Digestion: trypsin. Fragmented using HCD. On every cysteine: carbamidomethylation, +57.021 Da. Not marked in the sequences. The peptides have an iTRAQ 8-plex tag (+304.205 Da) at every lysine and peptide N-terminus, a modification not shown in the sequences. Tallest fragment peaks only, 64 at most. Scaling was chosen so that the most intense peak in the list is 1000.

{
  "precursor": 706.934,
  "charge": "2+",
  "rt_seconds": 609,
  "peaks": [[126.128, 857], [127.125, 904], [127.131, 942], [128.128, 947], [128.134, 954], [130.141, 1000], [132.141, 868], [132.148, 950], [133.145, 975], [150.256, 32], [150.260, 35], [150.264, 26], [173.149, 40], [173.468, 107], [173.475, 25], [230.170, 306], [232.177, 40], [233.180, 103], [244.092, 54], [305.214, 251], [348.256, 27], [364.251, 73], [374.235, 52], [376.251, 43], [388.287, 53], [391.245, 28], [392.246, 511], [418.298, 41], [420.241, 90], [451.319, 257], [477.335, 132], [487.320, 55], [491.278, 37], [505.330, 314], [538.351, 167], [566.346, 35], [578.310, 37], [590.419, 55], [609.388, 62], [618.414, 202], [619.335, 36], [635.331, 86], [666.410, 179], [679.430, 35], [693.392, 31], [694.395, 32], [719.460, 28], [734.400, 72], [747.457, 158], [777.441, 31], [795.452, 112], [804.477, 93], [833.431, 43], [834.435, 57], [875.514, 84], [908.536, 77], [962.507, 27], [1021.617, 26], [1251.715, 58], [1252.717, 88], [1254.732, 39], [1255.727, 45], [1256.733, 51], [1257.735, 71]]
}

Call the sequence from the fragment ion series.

At charge 2+, a precursor m/z of 706.934 gives a neutral mass of 1411.853 Da.

y ladder from the C-terminus, baseline water + proton = 19.018:
y1 451.319: +432.301 = K(+304.21)
y2 538.351: +87.032 = S
y3 609.388: +71.037 = A
y4 666.410: +57.022 = G
y5 795.452: +129.042 = E
y6 908.536: +113.084 = L/I
y7 1021.617: +113.081 = L/I
Difference between MH+ and the last y ion: 391.24 = S with the terminal +304.21

b-ion series, N-terminus onward, starting at 1.007 (a proton):
b1 392.246: +391.239 = S with the terminal +304.21
b2 505.330: +113.084 = L/I
b3 618.414: +113.084 = L/I
b4 747.457: +129.043 = E
b5 804.477: +57.020 = G
b6 875.514: +71.037 = A
How far from the last b ion to MH+ minus water? 519.34 = a mass that would fit K(+304.21) + S

Peptide match SIIEGASK; calc. mass 1411.850 Da. These steps cannot tell L from I.

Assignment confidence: almost certain, 99%
Peak annotations:
451.319  y(1) +K
538.351  y(2) +S
609.388  y(3) +A
666.410  y(4) +G
795.452  y(5) +E
908.536  y(6) +I
1021.617  y(7) +I
392.246  b(1) +S
505.330  b(2) +I
618.414  b(3) +I
747.457  b(4) +E
804.477  b(5) +G
875.514  b(6) +A
777.441  y(5)-H2O
487.320  b(2)-H2O
364.251  a(1)
477.335  a(2)
590.419  a(3)
719.460  a(4)
305.214  tag ion